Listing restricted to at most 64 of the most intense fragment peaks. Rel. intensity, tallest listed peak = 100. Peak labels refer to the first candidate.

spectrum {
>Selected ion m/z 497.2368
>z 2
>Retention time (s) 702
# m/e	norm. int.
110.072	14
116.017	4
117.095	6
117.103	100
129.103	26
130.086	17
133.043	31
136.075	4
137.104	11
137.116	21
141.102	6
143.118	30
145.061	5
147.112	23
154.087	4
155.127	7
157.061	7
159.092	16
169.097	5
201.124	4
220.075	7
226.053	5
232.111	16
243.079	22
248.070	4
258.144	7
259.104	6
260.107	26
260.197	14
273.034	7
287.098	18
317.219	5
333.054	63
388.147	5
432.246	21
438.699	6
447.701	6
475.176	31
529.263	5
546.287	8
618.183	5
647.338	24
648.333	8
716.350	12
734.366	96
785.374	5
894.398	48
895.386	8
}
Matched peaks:
mz,ion
147.112,y1 +K
260.197,y2 +L
432.246,y3 +D(cam)
546.287,y4 +N
647.338,y5 +T
734.366,y6 +S
894.398,y7 +C(cam)
447.701,y7(2+)
260.107,b2 +VC(cam)
129.103,y1-18
130.086,y1-17
529.263,y4-17
716.350,y6-18
438.699,y7-18(2+)
232.111,a2
388.147,internal-TND(cam)
475.176,internal-STND(cam)
133.043,C(cam) immonium
Matches:
  VC(cam)STND(cam)LK [75%]
Precursor neutral mass: 992.459 Da

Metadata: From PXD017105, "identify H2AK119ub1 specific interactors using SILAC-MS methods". Biological source: Homo sapiens. SILAC-labelled 293T nuclear extract; pull-down with biotinylated H2A or H2AK119ub1 mononucleosomes on streptavidin beads; light and heavy eluates combined, in-gel digested; nano-LC-MS/MS on Easy nLC 1000 with Q Exactive. Sample conditions: strain: HEK293T; material: nuclear extract pull-down; extract: mononucleosome pull-down, in-gel digest; bait: H2AK119ub1 mononucleosome and unmodified H2A mononucleosome mixed. Protein digestion was performed with trypsin. MS2 spectra: HCD, acquired on Q Exactive.